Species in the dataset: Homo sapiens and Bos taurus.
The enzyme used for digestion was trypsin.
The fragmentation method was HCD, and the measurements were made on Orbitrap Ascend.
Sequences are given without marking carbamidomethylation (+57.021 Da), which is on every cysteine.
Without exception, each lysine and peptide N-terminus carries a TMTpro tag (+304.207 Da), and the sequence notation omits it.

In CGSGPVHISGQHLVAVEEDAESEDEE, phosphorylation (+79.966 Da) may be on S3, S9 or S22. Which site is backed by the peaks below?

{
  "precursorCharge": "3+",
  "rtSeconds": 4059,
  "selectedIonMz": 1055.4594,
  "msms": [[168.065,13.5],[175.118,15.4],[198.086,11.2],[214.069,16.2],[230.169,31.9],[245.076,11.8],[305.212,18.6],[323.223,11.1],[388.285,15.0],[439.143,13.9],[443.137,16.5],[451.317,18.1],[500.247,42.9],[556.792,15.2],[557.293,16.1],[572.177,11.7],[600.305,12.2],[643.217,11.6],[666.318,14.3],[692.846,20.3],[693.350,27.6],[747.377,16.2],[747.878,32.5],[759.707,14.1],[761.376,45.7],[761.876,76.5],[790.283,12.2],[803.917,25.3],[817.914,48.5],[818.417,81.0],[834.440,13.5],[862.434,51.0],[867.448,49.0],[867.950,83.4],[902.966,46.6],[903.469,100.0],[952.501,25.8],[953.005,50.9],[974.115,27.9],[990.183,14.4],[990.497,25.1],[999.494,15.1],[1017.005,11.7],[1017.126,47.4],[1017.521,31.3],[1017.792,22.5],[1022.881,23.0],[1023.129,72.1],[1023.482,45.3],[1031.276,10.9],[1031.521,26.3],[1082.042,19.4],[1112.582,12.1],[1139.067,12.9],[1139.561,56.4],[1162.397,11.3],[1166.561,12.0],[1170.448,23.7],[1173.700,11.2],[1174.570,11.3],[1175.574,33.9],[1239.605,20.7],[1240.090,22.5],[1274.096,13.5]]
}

So it is S22: CGSGPVHISGQHLVAVEEDAES[Phospho]EDEE. b(13)++ at 817.914, b(14)++ at 867.448 and b(15)++ at 902.966 can be explained by S22 but not by S9. Agreement with b(13)++ at 817.914, b(6)+ at 862.434 and b(14)++ at 867.448 is found for S22 but not for S3.

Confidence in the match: 99%
Peak identities:
- 666.318: b(4)+
- 862.434: b(6)+
- 999.494: b(7)+
- 500.247: b(7)++
- 1112.582: b(8)+
- 556.792: b(8)++
- 600.305: b(9)++
- 692.846: b(11)++
- 761.376: b(12)++
- 817.914: b(13)++
- 867.448: b(14)++
- 902.966: b(15)++
- 952.501: b(16)++
- 1139.067: b(19)++
- 1174.570: b(20)++
- 834.440: a(6)+
- 305.212: whole tag
- 557.293: b(8)++ M+1
- 693.350: b(11)++ M+1
- 761.876: b(12)++ M+1
- 818.417: b(13)++ M+1
- 867.950: b(14)++ M+1
- 903.469: b(15)++ M+1
- 953.005: b(16)++ M+1